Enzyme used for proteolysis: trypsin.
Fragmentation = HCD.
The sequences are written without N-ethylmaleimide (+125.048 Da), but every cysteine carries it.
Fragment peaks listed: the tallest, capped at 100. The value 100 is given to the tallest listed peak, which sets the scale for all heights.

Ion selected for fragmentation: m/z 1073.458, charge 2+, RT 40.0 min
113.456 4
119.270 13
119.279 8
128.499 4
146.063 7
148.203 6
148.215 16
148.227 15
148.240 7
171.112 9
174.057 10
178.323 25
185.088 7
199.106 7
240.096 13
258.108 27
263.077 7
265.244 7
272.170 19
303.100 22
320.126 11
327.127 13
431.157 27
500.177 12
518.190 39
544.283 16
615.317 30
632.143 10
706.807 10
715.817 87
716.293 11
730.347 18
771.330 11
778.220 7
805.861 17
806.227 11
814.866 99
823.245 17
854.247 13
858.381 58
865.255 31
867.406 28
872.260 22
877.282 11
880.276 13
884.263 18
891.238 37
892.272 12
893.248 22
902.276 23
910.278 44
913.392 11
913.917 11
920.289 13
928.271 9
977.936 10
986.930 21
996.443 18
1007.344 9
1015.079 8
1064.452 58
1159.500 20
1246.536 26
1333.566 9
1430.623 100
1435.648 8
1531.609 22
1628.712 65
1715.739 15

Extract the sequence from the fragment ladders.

Precursor neutral mass is 2144.901 Da (m/z 1073.458, charge state 2+).

Here is the y series, read from the C-terminus and starting from water plus a proton (19.018):
y2 272.170: +253.152 = a gap (could be P + R, in either order)
y? 544.283: +272.113 = residues not identified by this step
y? 615.317: +71.034 = A
y? 730.347: +115.030 = D
y? 867.406: +137.059 = H
y? 996.443: +129.037 = E
y? 1159.500: +163.057 = Y
y? 1246.536: +87.036 = S
y? 1333.566: +87.030 = S
y? 1430.623: +97.057 = P
y? 1628.712: +198.089 = a gap (could be P + T, in either order)
y? 1715.739: +87.027 = S
End of the y ladder to MH+: 430.17 = residues not identified by this step

b series, read from the N-terminus, starting from a proton (1.007):
b1 174.057: +173.050 = M with the terminal +42.01
b2 303.100: +129.043 = E
b3 431.157: +128.057 = Q
b4 518.190: +87.033 = S
b6 716.293: +198.103 = a gap (could be P + T, in either order)
b? 1531.609: +815.316 = residues not identified by this step

That gives (+42.01)-MEQS[gap 198.103]PSSYEHDA[gap 272.113][gap 253.152]; these steps do not settle the rest.

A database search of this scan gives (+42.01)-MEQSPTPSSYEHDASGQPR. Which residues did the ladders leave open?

Gap 198.103 -> PT (198.100)
Gap 272.113 -> SGQ (272.112)
Gap 253.152 -> PR (253.154)
Total: 2144.907 Da calculated, 2144.901 Da from the precursor.

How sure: very high, 99%
Matched peaks:
  146.063 a1
  171.112 internal PT-CO
  174.057 b1
  199.106 internal PT
  240.096 internal EQ-H2O
  258.108 internal EQ
  272.170 y2
  303.100 b2
  431.157 b3
  500.177 b4-H2O
  518.190 b4
  544.283 y5
  615.317 y6
  706.807 y13-H2O²⁺
  715.817 y13²⁺
  716.293 b6
  730.347 y7
  805.861 y15-H2O²⁺
  814.866 y15²⁺
  858.381 y16²⁺
  867.406 y8
  913.392 y17-H2O²⁺
  977.936 y18-H2O²⁺
  986.930 y18²⁺
  996.443 y9
  1064.452 prec-H2O²⁺
  1159.500 y10
  1246.536 y11
  1333.566 y12
  1430.623 y13
  1531.609 b13
  1628.712 y15
  1715.739 y16